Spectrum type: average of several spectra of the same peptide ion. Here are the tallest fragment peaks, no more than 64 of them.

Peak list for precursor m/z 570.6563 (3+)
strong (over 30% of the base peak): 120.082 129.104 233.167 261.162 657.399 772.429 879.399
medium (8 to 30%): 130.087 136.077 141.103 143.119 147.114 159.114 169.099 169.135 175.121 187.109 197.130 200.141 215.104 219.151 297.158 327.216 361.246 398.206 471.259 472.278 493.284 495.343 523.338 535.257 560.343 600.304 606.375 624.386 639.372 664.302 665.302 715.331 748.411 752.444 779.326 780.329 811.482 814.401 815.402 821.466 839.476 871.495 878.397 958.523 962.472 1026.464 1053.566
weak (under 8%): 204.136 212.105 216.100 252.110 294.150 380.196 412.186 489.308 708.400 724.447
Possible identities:
  IGRPVTQSVDPAQTLK (very high)
Elemental formula: C74H128N22O24
Matched intensity: 41%
Source protein: Orotidine 5'-phosphate decarboxylase (pyrF, P08244)
Location: 220-235
Assigned peaks: y1 147.114 | y3 361.246 | y4 489.308 | y5 560.343 | y6 657.399 | y7 772.429 | y8 871.495 | y9 958.523 | b3 327.216 | b5 523.338 | b6 624.386 | b7 752.444 | b8 839.476 | b10 1053.566 | y1-18 129.104 | y1-17 130.087 | y4-17 472.278 | y9-17^2 471.259 | b6-18 606.375 | b8-18 821.466 | a2 143.119 | a5 495.343 | a7 724.447 | a8 811.482 | int PAQ 297.158 | int PAQT 398.206 | int DPAQ 412.186

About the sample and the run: Sample organism: Escherichia coli. Method used for fragmentation: HCD.